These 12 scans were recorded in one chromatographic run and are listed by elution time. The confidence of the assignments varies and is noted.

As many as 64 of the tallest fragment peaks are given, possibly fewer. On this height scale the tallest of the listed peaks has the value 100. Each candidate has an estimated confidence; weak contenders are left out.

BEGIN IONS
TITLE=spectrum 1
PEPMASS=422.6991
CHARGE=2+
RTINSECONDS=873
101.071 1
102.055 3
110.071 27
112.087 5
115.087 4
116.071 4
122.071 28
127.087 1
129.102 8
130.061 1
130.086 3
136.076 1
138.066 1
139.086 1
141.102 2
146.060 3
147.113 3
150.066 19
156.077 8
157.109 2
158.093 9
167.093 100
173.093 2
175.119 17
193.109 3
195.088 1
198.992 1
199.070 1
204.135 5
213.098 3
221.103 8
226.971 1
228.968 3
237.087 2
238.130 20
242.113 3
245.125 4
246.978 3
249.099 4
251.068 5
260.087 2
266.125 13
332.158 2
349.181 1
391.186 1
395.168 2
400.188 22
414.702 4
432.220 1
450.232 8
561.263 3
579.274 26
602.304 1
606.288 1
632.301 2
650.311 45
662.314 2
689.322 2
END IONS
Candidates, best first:
* (+57.02)-HAETSSR - 0.55
* H(+57.02)AETSSR - 0.35
The fragments leave the site open.
Fragment matches (best match):
mz,ion
175.119,y(1)+
349.181,y(3)+
450.232,y(4)+
579.274,y(5)+
650.311,y(6)+
195.088,b(1)+
266.125,b(2)+
395.168,b(3)+
157.109,y(1)-H2O+
158.093,y(1)-NH3+
245.125,y(2)-NH3+
332.158,y(3)-NH3+
432.220,y(4)-H2O+
561.263,y(5)-H2O+
632.301,y(6)-H2O+
167.093,a(1)+
238.130,a(2)+
102.055,E immonium
110.071,H immonium
112.087,R-NH3 immonium

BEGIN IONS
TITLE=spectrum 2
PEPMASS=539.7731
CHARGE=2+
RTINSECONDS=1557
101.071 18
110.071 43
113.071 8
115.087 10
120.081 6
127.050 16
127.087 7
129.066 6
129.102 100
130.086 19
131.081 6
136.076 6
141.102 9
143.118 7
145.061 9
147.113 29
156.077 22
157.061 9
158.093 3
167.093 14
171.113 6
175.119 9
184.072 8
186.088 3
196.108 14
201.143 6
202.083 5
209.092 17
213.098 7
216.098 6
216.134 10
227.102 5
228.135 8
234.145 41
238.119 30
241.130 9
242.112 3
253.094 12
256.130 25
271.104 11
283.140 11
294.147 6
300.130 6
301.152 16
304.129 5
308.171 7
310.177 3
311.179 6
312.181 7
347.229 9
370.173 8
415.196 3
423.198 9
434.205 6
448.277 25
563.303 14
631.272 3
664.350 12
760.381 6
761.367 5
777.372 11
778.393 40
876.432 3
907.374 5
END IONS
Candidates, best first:
* (+57.02)-DKNTDTLSK - 0.70
* anything else - 0.30
Fragment matches:
mz,ion
147.113,y(1)+
234.145,y(2)+
347.229,y(3)+
448.277,y(4)+
563.303,y(5)+
664.350,y(6)+
778.393,y(7)+
301.152,b(2)+
415.196,b(3)+
631.272,b(5)+
423.198,b(7)++
129.102,y(1)-H2O+
130.086,y(1)-NH3+
216.134,y(2)-H2O+
760.381,y(7)-H2O+
761.367,y(7)-NH3+
283.140,b(2)-H2O+
145.061,a(1)+

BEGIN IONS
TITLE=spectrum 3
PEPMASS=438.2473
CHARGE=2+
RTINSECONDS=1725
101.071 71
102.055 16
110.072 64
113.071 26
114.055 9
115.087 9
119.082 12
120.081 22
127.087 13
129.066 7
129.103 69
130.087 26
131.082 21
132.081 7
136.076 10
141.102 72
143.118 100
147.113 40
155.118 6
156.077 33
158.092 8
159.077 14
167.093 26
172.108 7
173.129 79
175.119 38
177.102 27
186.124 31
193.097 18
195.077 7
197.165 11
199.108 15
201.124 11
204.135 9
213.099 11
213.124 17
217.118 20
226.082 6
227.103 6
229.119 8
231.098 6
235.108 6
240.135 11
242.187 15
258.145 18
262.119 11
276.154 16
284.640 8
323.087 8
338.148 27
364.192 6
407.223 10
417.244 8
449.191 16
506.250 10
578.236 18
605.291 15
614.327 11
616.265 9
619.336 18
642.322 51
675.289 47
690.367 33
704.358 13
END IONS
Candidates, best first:
* (+57.02)-KALTEEK - 0.40
* anything else - 0.60
Fragment matches:
mz,ion
147.113,y(1)+
276.154,y(2)+
506.250,y(4)+
619.336,y(5)+
690.367,y(6)+
186.124,b(1)+
129.103,y(1)-H2O+
130.087,y(1)-NH3+
258.145,y(2)-H2O+
240.135,b(2)-NH3+
102.055,E immonium

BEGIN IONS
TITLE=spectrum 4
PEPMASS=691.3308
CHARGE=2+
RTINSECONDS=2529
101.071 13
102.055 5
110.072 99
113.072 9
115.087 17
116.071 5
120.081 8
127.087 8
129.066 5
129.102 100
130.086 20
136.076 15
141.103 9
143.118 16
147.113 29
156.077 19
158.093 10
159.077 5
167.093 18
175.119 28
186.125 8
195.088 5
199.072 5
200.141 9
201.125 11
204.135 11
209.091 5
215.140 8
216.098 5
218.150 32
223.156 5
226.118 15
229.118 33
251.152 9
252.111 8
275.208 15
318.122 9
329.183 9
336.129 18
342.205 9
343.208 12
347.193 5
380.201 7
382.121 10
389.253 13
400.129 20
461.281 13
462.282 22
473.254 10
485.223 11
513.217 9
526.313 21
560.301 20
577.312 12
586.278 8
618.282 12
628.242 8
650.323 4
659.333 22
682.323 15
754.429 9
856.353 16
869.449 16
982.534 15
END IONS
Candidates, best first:
* M(+15.99)DHLDIDHNKK - 0.99
Fragment matches:
mz,ion
147.113,y(1)+
275.208,y(2)+
389.253,y(3)+
526.313,y(4)+
754.429,y(6)+
869.449,y(7)+
982.534,y(8)+
560.301,y(9)++
400.129,b(3)+
513.217,b(4)+
628.242,b(5)+
856.353,b(7)+
618.282,b(10)++
129.102,y(1)-H2O+
130.086,y(1)-NH3+
199.072,b(2)-CH4SO+
336.129,b(3)-CH4SO+
382.121,b(3)-H2O+
485.223,a(4)+
659.333,prec-CH4SO++
682.323,prec-H2O++
342.205,int LDI
110.072,H immonium

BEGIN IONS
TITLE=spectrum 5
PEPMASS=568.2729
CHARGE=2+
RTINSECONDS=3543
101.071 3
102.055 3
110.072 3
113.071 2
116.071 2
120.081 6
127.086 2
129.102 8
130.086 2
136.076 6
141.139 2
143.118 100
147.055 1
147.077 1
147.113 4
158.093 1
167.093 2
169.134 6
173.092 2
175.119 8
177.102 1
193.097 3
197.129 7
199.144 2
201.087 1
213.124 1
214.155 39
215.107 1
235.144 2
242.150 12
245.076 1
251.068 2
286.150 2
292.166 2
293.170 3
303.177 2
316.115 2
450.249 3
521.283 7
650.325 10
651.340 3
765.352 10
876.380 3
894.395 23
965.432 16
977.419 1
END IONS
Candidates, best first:
* (+57.02)-LAEDEAFQR - 0.85
* anything else - 0.15
Fragment matches:
mz,ion
175.119,y(1)+
303.177,y(2)+
450.249,y(3)+
521.283,y(4)+
650.325,y(5)+
765.352,y(6)+
894.395,y(7)+
965.432,y(8)+
242.150,b(2)+
158.093,y(1)-NH3+
286.150,y(2)-NH3+
876.380,y(7)-H2O+
143.118,a(1)+
214.155,a(2)+
173.092,int AE-CO
201.087,int AE
245.076,int ED
316.115,int AED
101.071,Q immonium
102.055,E immonium
120.081,F immonium

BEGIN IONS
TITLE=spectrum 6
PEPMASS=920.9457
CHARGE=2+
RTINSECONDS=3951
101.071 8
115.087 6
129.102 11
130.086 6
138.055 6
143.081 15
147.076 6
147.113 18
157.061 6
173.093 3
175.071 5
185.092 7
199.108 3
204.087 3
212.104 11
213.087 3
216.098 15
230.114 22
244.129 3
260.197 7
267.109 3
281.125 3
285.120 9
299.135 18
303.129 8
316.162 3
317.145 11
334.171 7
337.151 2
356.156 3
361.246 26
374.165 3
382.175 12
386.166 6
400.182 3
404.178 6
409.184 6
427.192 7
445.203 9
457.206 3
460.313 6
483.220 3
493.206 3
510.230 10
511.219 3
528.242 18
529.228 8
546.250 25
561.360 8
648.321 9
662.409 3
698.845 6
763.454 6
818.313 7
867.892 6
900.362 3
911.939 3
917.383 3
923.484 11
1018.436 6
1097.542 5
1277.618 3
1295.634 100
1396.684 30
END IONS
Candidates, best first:
* AASSQTPTM(+57.02)C(+57.02)TTTVTVK - 0.35
* anything else - 0.65
Fragment matches:
mz,ion
147.113,y(1)+
1097.542,y(9)+
1295.634,y(11)+
648.321,y(11)++
1396.684,y(12)+
698.845,y(12)++
143.081,b(2)+
230.114,b(3)+
317.145,b(4)+
445.203,b(5)+
546.250,b(6)+
129.102,y(1)-H2O+
130.086,y(1)-NH3+
1277.618,y(11)-H2O+
212.104,b(3)-H2O+
299.135,b(4)-H2O+
427.192,b(5)-H2O+
528.242,b(6)-H2O+
529.228,b(6)-NH3+
115.087,a(2)+
911.939,prec-H2O++
147.076,int SS-CO
157.061,int SS-H2O
175.071,int SS
199.108,int TP
216.098,int SQ
285.120,int SSQ-H2O
303.129,int SSQ
374.165,int ASSQ
404.178,int SSQT
101.071,Q immonium

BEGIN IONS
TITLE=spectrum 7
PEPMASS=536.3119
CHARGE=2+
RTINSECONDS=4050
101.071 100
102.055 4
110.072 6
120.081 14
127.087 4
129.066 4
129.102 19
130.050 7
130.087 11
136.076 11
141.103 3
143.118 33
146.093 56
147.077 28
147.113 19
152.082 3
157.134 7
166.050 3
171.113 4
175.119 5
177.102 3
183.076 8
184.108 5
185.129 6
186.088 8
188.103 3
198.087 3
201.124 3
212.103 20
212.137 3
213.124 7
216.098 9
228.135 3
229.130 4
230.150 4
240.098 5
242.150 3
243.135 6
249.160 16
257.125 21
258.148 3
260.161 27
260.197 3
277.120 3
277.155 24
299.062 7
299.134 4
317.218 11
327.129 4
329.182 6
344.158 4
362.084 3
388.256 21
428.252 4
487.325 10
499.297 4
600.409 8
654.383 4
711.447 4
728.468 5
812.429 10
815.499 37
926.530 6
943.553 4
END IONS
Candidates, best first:
* (+57.02)-AQSQLVAGIK - 0.85
* anything else - 0.15
Fragment matches:
mz,ion
147.113,y(1)+
260.197,y(2)+
317.218,y(3)+
388.256,y(4)+
487.325,y(5)+
600.409,y(6)+
728.468,y(7)+
815.499,y(8)+
943.553,y(9)+
129.066,b(1)+
257.125,b(2)+
344.158,b(3)+
812.429,b(8)+
129.102,y(1)-H2O+
130.087,y(1)-NH3+
711.447,y(7)-NH3+
926.530,y(9)-NH3+
240.098,b(2)-NH3+
327.129,b(3)-NH3+
101.071,a(1)+
229.130,a(2)+
143.118,int VA-CO
171.113,int VA
188.103,int QS-CO
198.087,int QS-H2O
216.098,int QS
228.135,int VAG
242.150,int QL
329.182,int SQL
428.252,int SQLV

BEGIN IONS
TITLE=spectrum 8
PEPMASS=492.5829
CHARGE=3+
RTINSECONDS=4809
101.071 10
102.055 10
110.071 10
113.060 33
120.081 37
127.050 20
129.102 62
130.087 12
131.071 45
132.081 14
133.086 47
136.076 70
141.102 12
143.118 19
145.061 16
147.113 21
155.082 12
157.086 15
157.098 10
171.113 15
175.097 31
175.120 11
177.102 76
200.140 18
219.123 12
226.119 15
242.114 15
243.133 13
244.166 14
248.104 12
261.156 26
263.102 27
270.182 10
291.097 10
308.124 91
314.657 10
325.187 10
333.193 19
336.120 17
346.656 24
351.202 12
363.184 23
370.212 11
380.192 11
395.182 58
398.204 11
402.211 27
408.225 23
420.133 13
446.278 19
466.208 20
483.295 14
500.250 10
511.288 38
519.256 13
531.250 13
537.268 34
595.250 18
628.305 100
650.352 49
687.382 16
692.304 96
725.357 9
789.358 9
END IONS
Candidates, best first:
* (+57.02)-FKIPGSPPESM(+15.99)GR - 0.75
* anything else - 0.25
Fragment matches:
mz,ion
175.120,y(1)+
466.208,y(4)+
595.250,y(5)+
692.304,y(6)+
346.656,y(6)++
789.358,y(7)+
395.182,y(7)++
333.193,b(2)+
446.278,b(3)+
687.382,b(6)+
402.211,y(4)-CH4SO+
531.250,y(5)-CH4SO+
628.305,y(6)-CH4SO+
314.657,y(6)-CH4SO++
725.357,y(7)-CH4SO+
363.184,y(7)-CH4SO++
177.102,a(1)+
242.114,int PGS
102.055,E immonium
120.081,F immonium

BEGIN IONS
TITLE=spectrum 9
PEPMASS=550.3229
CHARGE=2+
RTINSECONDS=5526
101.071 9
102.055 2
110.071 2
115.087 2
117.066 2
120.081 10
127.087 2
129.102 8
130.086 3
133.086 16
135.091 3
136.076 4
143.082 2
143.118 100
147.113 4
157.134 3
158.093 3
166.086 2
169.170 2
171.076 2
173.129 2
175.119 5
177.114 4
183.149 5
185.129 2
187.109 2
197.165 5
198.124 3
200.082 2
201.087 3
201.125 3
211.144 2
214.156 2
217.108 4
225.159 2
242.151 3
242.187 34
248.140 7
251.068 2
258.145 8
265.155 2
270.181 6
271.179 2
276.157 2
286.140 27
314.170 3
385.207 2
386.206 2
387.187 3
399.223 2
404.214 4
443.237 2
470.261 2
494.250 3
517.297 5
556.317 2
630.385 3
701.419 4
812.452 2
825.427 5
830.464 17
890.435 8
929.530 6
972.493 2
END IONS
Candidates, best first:
* (+57.02)-IVEAILQEK - 0.85
* anything else - 0.15
Fragment matches:
mz,ion
147.113,y(1)+
276.157,y(2)+
404.214,y(3)+
517.297,y(4)+
630.385,y(5)+
701.419,y(6)+
830.464,y(7)+
929.530,y(8)+
270.181,b(2)+
399.223,b(3)+
470.261,b(4)+
129.102,y(1)-H2O+
130.086,y(1)-NH3+
258.145,y(2)-H2O+
386.206,y(3)-H2O+
387.187,y(3)-NH3+
812.452,y(7)-H2O+
143.118,a(1)+
242.187,a(2)+
157.134,int AI-CO
185.129,int AI
201.087,int EA
214.156,int LQ-CO
242.151,int LQ
314.170,int EAI
101.071,Q immonium
102.055,E immonium

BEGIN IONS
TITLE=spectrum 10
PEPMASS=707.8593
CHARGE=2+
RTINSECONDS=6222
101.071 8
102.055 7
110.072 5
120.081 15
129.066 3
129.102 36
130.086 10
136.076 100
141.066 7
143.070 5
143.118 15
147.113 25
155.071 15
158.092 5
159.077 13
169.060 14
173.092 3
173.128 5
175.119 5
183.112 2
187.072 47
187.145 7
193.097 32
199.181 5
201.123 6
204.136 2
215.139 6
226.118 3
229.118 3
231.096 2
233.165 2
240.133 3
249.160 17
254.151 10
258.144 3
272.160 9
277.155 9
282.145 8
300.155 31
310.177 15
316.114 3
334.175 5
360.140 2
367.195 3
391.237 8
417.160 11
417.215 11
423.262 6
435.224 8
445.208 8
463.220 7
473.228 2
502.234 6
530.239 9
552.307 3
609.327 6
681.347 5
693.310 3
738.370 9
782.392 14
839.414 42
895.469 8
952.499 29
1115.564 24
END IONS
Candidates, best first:
* EGLYITEE(+57.02)IYK - 0.60
* EGLYITE(+57.02)EIYK - 0.15
* anything else - 0.25
The fragments leave the site open.
Fragment matches (best match):
mz,ion
147.113,y(1)+
310.177,y(2)+
423.262,y(3)+
609.327,y(4)+
738.370,y(5)+
839.414,y(6)+
952.499,y(7)+
1115.564,y(8)+
187.072,b(2)+
300.155,b(3)+
463.220,b(4)+
129.102,y(1)-H2O+
130.086,y(1)-NH3+
169.060,b(2)-H2O+
282.145,b(3)-H2O+
445.208,b(4)-H2O+
102.055,a(1)+
159.077,a(2)+
272.160,a(3)+
435.224,a(4)+
187.145,int IT-CO
215.139,int IT
231.096,int TE
249.160,int LY-CO
277.155,int LY
316.114,int EE(+57.02)
334.175,int GLY
417.160,int TEE(+57.02)
136.076,Y immonium

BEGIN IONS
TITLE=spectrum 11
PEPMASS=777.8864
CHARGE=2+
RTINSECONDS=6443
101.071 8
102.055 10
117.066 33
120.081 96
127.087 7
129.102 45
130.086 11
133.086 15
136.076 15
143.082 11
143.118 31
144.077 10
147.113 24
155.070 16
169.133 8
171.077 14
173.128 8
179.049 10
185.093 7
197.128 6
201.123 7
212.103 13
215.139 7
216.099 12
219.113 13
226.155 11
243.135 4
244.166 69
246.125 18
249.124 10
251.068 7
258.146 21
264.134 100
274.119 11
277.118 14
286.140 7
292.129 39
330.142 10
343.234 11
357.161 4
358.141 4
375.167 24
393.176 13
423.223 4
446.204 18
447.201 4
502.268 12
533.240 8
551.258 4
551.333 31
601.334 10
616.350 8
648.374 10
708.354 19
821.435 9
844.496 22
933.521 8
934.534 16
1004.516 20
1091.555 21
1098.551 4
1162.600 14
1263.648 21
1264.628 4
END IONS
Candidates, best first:
* (+57.02)-SFTASC(+57.02)PVSAFVPK - 0.65
* anything else - 0.35
Fragment matches:
mz,ion
147.113,y(1)+
244.166,y(2)+
343.234,y(3)+
648.374,y(6)+
844.496,y(8)+
1004.516,y(9)+
1091.555,y(10)+
1162.600,y(11)+
1263.648,y(12)+
292.129,b(2)+
393.176,b(3)+
129.102,y(1)-H2O+
130.086,y(1)-NH3+
226.155,y(2)-H2O+
274.119,b(2)-H2O+
375.167,b(3)-H2O+
446.204,b(4)-H2O+
533.240,b(5)-H2O+
117.066,a(1)+
264.134,a(2)+
169.133,int PV-CO
197.128,int PV
219.113,int AF
249.124,int FT
258.146,int VSA
357.161,int C(+57.02)PV
502.268,int PVSAF
601.334,int PVSAFV
120.081,F immonium

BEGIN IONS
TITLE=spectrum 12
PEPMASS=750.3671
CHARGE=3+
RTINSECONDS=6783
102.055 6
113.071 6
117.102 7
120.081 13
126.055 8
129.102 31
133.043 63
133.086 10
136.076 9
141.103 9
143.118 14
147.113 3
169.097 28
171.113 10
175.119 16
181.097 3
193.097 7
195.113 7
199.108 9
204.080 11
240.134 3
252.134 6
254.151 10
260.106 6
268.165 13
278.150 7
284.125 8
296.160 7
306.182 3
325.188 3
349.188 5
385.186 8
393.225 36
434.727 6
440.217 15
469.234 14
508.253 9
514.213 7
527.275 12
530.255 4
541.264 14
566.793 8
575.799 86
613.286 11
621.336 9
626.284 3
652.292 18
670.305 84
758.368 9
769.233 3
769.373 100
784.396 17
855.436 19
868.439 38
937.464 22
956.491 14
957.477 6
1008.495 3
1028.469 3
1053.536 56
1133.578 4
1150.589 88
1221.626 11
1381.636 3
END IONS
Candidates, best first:
* (+57.02)-VPADTEVVC(+57.02)APPTAYIDFAR - 0.75
* anything else - 0.25
Fragment matches:
mz,ion
175.119,y(1)+
393.225,y(3)+
508.253,y(4)+
621.336,y(5)+
784.396,y(6)+
855.436,y(7)+
956.491,y(8)+
1053.536,y(9)+
527.275,y(9)++
1150.589,y(10)+
575.799,y(10)++
1221.626,y(11)+
254.151,b(2)+
325.188,b(3)+
440.217,b(4)+
541.264,b(5)+
670.305,b(6)+
769.373,b(7)+
868.439,b(8)+
1028.469,b(9)+
566.793,y(10)-H2O++
652.292,b(6)-H2O+
129.102,a(1)+
141.103,int PA-CO
169.097,int PA
171.113,int PT-CO
181.097,int PT-H2O
195.113,int PP
199.108,int PT
260.106,int VC(+57.02)
278.150,int PPT-H2O
284.125,int PAD
296.160,int PPT
514.213,int PADTE
613.286,int PADTEV
102.055,E immonium
120.081,F immonium
133.043,C(cam) immonium
136.076,Y immonium

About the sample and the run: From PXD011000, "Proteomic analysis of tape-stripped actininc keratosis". The analysed material came from Homo sapiens. Tape-stripped stratum corneum; RapiGest extraction with sonication and heating, TCEP reduction, iodoacetamide alkylation, trypsin digestion, Oasis HLB desalting; label-free LC-MS/MS on Q Exactive. The sample: material: skin stratum corneum (tape strip); clinical group: actinic keratosis lesion. Peptides were generated by digestion with trypsin. Run on Q Exactive, fragmented with HCD.